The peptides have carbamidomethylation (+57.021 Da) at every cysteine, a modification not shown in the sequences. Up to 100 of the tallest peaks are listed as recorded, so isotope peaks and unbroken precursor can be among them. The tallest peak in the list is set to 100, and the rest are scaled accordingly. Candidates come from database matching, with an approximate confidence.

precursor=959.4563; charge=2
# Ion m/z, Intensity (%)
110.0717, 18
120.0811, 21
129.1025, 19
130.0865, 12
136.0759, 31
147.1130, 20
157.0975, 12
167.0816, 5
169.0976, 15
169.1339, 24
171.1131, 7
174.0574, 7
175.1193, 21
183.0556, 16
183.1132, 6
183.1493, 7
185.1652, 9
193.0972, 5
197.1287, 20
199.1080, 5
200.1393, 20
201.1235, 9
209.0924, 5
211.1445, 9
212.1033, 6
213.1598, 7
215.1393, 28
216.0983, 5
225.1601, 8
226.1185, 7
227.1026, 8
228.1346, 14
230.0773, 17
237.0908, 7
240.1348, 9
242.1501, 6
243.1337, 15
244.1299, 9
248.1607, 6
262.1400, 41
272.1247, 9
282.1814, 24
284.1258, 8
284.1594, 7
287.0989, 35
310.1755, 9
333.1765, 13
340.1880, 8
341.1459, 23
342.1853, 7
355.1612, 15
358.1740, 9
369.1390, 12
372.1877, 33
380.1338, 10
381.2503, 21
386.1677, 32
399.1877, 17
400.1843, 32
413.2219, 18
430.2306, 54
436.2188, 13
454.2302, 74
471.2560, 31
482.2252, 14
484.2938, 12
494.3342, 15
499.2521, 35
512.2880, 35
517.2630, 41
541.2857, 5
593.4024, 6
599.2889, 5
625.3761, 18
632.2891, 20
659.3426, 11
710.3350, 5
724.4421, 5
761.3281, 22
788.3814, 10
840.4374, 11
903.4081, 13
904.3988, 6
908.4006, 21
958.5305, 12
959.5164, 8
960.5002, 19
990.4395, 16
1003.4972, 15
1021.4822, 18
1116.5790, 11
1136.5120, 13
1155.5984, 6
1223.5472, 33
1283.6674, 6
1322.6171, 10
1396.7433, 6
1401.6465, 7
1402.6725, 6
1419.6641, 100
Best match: VGDNLPVSDLFEDSPAN(deam)K
How sure: confident, 98%
Modified residues: deamidation on N17
Elemental formula: C83H128N20O32
Precursor error: -1.2 ppm
Source protein: Peroxiredoxin-5 (LOC118264970, A0A2H1VLR7)
Protein positions: 36-53
Measured neutral mass: 1916.898 Da
Order not fixed by the main ion series: V1-G2
Matched peaks: 147.1130: y1, 262.1400: y2, 333.1765: y3, 430.2306: y4, 517.2630: y5, 632.2891: y6, 761.3281: y7, 908.4006: y8, 1021.4822: y9, 1136.5120: y10, 1223.5472: y11, 1322.6171: y12, 1419.6641: y13, 710.3350: y13++, 157.0975: b2, 272.1247: b3, 386.1677: b4, 499.2521: b5, 1401.6465: b13, 130.0865: y1-NH3, 369.1390: b4-NH3, 482.2252: b5-NH3, 129.1025: a2, 244.1299: a3, 358.1740: a4, 471.2560: a5, 284.1258: internal PAN(deam), 284.1594: internal PVS, 287.0989: internal GDN, 399.1877: internal PVSD, 400.1843: internal GDNL, 659.3426: internal PVSDLF, 120.0811: F immonium

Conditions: Species listed for the study: Spodoptera frugiperda and Trichoplusia ni. The sample: strain: Sf21; material: cells; extract: tryptic peptides, high pH reversed-phase prefractionated; method: MaxQuant Andromeda peak list, HCD FTMS. Proteins were digested with trypsin. Fragments with a clear isotope pattern were recalculated as singly charged ions.